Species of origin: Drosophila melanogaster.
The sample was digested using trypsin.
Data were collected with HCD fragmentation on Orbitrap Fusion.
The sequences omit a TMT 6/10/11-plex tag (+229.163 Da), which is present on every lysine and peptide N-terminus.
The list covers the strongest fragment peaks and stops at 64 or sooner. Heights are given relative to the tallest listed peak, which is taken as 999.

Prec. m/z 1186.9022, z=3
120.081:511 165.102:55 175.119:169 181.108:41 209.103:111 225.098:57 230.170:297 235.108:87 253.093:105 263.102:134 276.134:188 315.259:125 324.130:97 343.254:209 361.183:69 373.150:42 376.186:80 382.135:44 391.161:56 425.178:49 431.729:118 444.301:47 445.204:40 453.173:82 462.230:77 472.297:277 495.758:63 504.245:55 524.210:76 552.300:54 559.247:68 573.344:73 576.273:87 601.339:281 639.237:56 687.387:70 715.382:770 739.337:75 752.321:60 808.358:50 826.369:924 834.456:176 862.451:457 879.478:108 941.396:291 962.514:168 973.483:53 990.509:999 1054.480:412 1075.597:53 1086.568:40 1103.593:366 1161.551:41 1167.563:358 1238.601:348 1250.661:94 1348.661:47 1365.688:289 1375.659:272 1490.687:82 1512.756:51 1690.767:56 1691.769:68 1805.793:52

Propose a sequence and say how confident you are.
IEENFQIFDFQLDAEDHAILDSYNTGER
ID confidence: firm

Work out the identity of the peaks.
imm(F) (120.081); y1 (175.119); internal HA-CO (181.108); internal HA (209.103); internal DH-CO (225.098); intact tag (230.170); internal FD-CO (235.108); internal DH (253.093); internal FD (263.102); internal FQ (276.134); a1 (315.259); internal DHA (324.130); b1 (343.254); y3 (361.183); internal ENF-H2O (373.150); internal IFD (376.186); internal EDH (382.135); internal ENF (391.161); a2 (444.301); y4-NH3 (445.204); internal AEDH (453.173); y4 (462.230); b2 (472.297); internal QIFD (504.245); y5-NH3 (559.247); a3 (573.344); y5 (576.273); b3 (601.339); a4 (687.387); b4 (715.382); y6 (739.337); y7-H2O (808.358); y7 (826.369); a5 (834.456); b5 (862.451); y8 (941.396); a6 (962.514); b6-NH3 (973.483); b6 (990.509); y9 (1054.480); a7 (1075.597); b7-NH3 (1086.568); b7 (1103.593); y10 (1167.563); y11 (1238.601); b8 (1250.661); b9-NH3 (1348.661); b9 (1365.688); y12 (1375.659); y13 (1490.687); b10 (1512.756); y15 (1690.767); y15 isotope (1691.769); y16 (1805.793)

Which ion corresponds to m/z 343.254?
The ion b1 gives the peak at m/z 343.254; it corresponds to the first residue (I), charge 1+.

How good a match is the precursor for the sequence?
The m/z should be 1186.9003 in theory, so the error is +1.6 ppm.

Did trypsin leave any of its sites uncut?
None present.

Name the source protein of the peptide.
IP10737p (BcDNA:GH10614, Q4V403), residues 273 to 300 (shared; other genes: 1).